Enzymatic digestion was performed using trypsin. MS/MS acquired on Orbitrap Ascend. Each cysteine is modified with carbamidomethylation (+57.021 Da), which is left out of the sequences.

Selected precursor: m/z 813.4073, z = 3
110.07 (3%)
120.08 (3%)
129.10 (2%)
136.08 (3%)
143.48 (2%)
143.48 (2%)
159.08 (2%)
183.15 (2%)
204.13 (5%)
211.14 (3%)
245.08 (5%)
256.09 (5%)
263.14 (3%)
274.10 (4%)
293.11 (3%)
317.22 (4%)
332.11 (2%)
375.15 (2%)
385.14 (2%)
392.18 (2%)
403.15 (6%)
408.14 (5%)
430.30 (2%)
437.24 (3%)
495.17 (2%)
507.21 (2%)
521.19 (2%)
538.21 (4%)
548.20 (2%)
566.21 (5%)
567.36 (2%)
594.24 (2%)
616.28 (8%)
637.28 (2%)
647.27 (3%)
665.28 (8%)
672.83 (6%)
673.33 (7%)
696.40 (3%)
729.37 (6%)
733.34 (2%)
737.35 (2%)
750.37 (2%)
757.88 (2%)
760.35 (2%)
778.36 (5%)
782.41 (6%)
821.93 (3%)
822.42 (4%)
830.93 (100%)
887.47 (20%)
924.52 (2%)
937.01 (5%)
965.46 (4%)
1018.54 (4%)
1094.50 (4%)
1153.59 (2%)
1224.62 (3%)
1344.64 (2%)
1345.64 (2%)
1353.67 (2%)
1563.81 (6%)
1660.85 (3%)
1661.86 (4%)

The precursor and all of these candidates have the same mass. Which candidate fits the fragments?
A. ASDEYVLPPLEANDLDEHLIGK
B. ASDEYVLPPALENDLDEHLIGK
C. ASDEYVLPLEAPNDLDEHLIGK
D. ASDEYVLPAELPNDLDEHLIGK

A, sequence ASDEYVLPPLEANDLDEHLIGK. Tally of matched b and y ions: 22 for A, 20 for B, 20 for C and 20 for D.

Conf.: high, 99%
Labelled peaks: {"110.07": "Imm-H", "129.10": "y1-H2O", "136.08": "Imm-Y", "159.08": "b2", "183.15": "internal LP-CO", "204.13": "y2", "211.14": "internal LP", "245.08": "internal DE", "256.09": "b3-H2O", "263.14": "internal YV", "274.10": "b3", "293.11": "internal EY", "317.22": "y3", "332.11": "internal SDE", "375.15": "a4", "385.14": "b4-H2O", "392.18": "internal EYV", "403.15": "b4", "408.14": "internal DEY", "430.30": "y4", "437.24": "internal PPLE", "495.17": "internal SDEY", "507.21": "internal DEYV", "538.21": "a5", "548.20": "b5-H2O", "566.21": "b5", "567.36": "y5", "637.28": "a6", "647.27": "b6-H2O", "665.28": "b6", "696.40": "y6", "750.37": "a7", "760.35": "b7-H2O", "778.36": "b7", "782.41": "y14^2", "821.93": "y15-H2O^2", "822.42": "y15-NH3^2", "830.93": "y15^2", "887.47": "y16^2", "924.52": "y8", "937.01": "y17^2", "1018.54": "y18^2", "1153.59": "y10", "1224.62": "y11", "1353.67": "y12", "1563.81": "y14", "1660.85": "y15", "1661.86": "y15 M+1"}